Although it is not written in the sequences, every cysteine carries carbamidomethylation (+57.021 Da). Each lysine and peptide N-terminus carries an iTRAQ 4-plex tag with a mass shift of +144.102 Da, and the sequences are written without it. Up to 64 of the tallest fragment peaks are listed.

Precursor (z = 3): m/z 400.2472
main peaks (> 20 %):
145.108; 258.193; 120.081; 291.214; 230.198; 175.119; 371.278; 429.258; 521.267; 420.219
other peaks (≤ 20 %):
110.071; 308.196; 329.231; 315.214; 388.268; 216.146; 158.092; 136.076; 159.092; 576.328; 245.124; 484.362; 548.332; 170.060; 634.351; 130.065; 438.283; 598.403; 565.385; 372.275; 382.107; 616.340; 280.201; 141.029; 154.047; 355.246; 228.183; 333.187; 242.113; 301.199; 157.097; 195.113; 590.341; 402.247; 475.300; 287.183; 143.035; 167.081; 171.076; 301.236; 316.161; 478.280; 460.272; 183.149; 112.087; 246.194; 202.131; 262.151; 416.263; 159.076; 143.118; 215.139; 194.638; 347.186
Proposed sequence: LPPILTSASR - 99%
PTMs: only the fixed ones; Calculated monoisotopic mass: 1197.7203 Da; Precursor mass error: -0.4 ppm; Bonds covered: 8 of 9; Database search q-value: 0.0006; Precursor neutral mass: 1197.720 Da
Fragment assignments: 112.087 [immonium R-17]; 145.108 [whole tag]; 158.092 [y1-17]; 175.119 [y1]; 230.198 [a1]; 245.124 [y2-17]; 258.193 [b1]; 262.151 [y2]; 308.196 [internal-PPI]; 316.161 [y3-17]; 333.187 [y3]; 355.246 [b2]; 420.219 [y4]; 521.267 [y5]; 565.385 [b4]; 616.340 [y6-18]; 634.351 [y6]

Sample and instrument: organism=Mus musculus. The sample: material: sperm; itraq mix: Cmtm4 knockout and wild type. Cleaved with trypsin. The measurements were made on Q Exactive.